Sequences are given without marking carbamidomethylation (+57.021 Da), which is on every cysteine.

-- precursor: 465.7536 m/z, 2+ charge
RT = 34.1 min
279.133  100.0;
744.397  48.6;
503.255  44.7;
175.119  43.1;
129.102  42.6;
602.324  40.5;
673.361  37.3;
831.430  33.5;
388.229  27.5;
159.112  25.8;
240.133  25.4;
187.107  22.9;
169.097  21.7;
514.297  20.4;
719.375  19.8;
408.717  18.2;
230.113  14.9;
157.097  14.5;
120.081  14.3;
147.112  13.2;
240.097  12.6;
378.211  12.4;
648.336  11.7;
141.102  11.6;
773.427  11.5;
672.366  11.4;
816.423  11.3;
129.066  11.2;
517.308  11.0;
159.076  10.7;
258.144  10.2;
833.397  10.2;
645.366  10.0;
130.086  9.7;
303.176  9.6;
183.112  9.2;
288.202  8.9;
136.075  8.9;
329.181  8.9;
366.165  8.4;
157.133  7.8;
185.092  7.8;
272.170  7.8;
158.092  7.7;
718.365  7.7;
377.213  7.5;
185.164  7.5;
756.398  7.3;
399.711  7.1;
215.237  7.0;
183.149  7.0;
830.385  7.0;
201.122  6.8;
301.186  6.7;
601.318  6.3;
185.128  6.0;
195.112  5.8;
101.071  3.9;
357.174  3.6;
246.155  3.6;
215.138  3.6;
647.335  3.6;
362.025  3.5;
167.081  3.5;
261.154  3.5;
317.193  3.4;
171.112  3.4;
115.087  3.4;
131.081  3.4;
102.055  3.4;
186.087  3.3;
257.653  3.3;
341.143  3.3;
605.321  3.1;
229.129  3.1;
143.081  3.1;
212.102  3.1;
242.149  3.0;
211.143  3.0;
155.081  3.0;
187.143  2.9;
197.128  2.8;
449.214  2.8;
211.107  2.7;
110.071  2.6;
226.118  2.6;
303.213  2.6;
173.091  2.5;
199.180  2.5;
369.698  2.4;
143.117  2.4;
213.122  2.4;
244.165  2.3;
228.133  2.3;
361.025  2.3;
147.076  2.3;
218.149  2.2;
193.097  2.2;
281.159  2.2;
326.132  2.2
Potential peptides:
1) VSAAVDAAAR, very strong, 99%
Modified residues: none
Molecular formula: C38H67N13O14
Theoretical neutral mass: 929.4930 Da
Precursor mass error: -0.4 ppm
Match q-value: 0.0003
Neutral mass: 929.493 Da
Fragment ions: y1-NH3 = 158.092; a2 = 159.112; b2-H2O = 169.097; y1 = 175.119; b2 = 187.107; int. SAA-H2O = 212.102; y2-NH3 = 229.129; int. SAA = 230.113; b3-H2O = 240.133; int. AAV = 242.149; y2 = 246.155; b3 = 258.144; a4 = 301.186; y3 = 317.193; b4 = 329.181; int. AAVD = 357.174; y4 = 388.229; y5 = 503.255; y6 = 602.324; y7 = 673.361; y8 = 744.397; y9 = 831.430

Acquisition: The protein sample was treated with trypsin for digestion. The instrument used was Q Exactive HF.